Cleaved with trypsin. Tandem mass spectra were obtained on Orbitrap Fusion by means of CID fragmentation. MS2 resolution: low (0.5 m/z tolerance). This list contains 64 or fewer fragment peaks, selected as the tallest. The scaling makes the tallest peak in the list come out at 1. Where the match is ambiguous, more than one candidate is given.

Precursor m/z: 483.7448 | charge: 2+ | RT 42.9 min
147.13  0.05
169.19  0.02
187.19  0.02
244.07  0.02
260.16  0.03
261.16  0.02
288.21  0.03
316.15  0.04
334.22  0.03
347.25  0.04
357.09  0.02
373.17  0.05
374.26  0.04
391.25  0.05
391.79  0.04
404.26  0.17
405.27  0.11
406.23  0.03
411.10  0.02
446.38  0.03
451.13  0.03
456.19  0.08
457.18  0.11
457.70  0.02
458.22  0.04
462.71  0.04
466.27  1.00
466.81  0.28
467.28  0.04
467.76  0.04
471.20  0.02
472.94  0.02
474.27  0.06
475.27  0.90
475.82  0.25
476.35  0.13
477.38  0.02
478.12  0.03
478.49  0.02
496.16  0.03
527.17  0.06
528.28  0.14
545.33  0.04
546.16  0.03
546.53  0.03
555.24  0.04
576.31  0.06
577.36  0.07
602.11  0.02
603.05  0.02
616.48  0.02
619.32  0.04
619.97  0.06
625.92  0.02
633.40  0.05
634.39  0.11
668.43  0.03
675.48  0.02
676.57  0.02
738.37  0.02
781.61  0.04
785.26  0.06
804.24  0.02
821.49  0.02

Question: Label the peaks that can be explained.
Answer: 147.13 is y1; 260.16 is y2; 347.25 is y3; 404.26 is y4; 475.27 is y5; 576.31 is y6; 633.40 is y7; 187.19 is b2; 334.22 is b3; 391.25 is b4; 316.15 is b3-H2O; 373.17 is b4-H2O; 474.27 is b5-H2O; 545.33 is b6-H2O

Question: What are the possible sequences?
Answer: {"EGFGTAGSLK": "99%"}

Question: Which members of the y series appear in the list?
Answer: y1, y2, y3, y4, y5, y6 and y7.